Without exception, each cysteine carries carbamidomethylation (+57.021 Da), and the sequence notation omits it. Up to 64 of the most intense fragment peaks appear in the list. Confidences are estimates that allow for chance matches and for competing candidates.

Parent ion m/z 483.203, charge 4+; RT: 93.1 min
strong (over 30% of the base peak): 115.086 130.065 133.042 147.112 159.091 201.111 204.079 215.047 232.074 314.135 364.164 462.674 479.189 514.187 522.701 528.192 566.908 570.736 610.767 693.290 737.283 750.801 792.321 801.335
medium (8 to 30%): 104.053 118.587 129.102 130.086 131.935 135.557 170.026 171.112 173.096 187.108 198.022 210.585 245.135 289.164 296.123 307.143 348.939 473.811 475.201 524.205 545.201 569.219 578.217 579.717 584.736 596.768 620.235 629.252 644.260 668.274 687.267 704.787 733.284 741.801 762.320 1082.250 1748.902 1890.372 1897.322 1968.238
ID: ACPTDVLEMIPWDGCK with a calcium ion in place of two protons (+37.947 Da); the site is not settled (high)
Measured neutral mass: 1928.783 Da
Interpreted peaks: 104.053 [Imm-M], 129.102 [y1-H2O+], 130.086 [y1-NH3+], 133.042 [Imm-C(cam)], 147.112 [y1+], 159.091 [Imm-W], 204.079 [a2+], 232.074 [b2+], 296.123 [int. PTD-H2O], 307.143 [y2+], 314.135 [int. PTD], 364.164 [y3+], 479.189 [y4+], 545.201 [b5+], 578.217 [y9-H2O++], 644.260 [b6+], 693.290 [y11++], 741.801 [y12-H2O++], 750.801 [y12++], 762.320 [y6+], 792.321 [y13-H2O++], 801.335 [y13++]

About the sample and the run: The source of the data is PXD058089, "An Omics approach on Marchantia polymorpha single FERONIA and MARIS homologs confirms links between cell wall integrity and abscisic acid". Sample species: Marchantia polymorpha. Conditions of this sample: run type: fraction series; material: thallus with rhizoids; pooled conditions: Tak-1, Tak-2, Mpfer-1, Mpmri-1; extract: strong cation exchange fractionation; fraction: SCX fraction 6. Digest: trypsin. Spectra were recorded on Q Exactive Plus using HCD fragmentation.